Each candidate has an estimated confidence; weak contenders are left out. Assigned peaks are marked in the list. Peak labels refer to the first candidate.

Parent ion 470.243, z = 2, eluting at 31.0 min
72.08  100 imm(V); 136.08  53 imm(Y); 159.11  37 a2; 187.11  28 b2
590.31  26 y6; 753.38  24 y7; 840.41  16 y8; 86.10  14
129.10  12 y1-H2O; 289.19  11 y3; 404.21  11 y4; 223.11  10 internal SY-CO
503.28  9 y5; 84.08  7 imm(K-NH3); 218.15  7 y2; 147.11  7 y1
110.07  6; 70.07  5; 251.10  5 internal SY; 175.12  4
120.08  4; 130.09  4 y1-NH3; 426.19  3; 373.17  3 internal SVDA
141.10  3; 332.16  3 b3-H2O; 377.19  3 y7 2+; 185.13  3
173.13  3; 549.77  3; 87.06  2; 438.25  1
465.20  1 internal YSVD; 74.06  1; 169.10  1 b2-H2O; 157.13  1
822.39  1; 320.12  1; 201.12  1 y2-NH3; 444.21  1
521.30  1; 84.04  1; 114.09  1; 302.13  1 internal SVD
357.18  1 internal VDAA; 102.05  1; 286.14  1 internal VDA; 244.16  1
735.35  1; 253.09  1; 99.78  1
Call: VSYSVDAAK
Est. probability: 99%
Formula: C41H66N10O15; Cleavages seen: 8 of 8; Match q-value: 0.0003

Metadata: The enzyme used for digestion was trypsin.